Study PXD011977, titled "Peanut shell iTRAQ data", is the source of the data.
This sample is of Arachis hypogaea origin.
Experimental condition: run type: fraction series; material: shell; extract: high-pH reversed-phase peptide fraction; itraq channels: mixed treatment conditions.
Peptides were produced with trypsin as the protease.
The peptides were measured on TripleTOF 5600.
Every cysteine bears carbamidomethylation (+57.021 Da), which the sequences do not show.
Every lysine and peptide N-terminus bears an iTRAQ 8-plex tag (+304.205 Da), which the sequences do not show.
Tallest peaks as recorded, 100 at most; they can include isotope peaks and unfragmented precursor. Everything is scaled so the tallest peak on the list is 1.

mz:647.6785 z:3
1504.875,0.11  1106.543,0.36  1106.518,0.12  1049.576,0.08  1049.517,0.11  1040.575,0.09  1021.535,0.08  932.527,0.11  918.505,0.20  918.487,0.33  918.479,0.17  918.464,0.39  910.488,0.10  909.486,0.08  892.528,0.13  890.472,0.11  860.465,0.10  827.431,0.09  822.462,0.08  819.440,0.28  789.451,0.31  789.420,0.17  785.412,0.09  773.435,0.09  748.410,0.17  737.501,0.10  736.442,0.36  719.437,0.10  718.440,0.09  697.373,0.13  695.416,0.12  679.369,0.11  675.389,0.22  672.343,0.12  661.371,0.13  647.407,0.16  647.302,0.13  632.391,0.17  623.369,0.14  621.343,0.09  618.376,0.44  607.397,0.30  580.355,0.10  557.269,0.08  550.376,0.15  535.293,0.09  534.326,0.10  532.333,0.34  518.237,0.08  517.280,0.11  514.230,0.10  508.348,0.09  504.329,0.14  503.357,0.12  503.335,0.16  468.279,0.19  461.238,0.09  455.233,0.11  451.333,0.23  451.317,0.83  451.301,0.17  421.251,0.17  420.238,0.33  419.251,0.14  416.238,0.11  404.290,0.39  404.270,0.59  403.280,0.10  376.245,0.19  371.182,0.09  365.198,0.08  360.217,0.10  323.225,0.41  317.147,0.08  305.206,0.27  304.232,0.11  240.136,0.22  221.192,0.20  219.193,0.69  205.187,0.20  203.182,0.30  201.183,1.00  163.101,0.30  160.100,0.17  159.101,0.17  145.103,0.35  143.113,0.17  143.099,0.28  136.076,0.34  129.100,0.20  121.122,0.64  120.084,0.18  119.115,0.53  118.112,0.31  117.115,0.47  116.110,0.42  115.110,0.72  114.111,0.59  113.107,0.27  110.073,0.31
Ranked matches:
- VVDGNEMGVEGVK (prob. 99%)
Modifications: only the fixed ones
Error: -18.6 ppm
Cleavages seen: 11 of 12
Neutral mass: 1940.014 Da
Order not shown by the fragments: V1-V2
Fragment matches: 113.107 is tag reporter; 114.111 is tag reporter; 115.110 is tag reporter; 116.110 is tag reporter; 117.115 is tag reporter; 118.112 is tag reporter; 119.115 is tag reporter; 121.122 is tag reporter; 360.217 is y4-NH3^2+; 451.317 is y1; 503.357 is b2; 550.376 is y2; 607.397 is y3; 618.376 is b3; 675.389 is b4; 718.440 is y4-H2O; 719.437 is y4-NH3; 736.442 is y4; 789.451 is b5; 892.528 is y6; 918.487 is b6; 1049.517 is b7; 1106.543 is b8